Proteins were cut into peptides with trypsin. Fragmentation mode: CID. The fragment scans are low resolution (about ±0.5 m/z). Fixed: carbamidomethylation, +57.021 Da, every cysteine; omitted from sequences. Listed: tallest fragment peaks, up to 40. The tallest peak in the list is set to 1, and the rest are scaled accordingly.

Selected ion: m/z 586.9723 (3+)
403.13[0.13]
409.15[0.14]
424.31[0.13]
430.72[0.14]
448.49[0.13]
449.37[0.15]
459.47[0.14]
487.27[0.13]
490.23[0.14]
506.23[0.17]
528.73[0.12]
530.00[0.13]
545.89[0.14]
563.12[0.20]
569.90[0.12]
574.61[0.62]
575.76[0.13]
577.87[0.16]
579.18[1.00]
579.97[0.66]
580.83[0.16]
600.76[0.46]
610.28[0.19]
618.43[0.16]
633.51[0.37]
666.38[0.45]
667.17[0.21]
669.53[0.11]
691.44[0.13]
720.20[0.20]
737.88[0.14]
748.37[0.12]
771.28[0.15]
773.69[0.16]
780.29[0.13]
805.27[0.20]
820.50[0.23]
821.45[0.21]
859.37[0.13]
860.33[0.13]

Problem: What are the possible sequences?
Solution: ELLALETALGGQCVER
Est. probability: 99%

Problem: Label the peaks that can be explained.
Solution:
m/z 403.13: y3
m/z 506.23: b10++
m/z 545.89: y10++
m/z 563.12: y4
m/z 610.28: y11++
m/z 669.53: b6
m/z 691.44: y5
m/z 748.37: y6
m/z 805.27: y7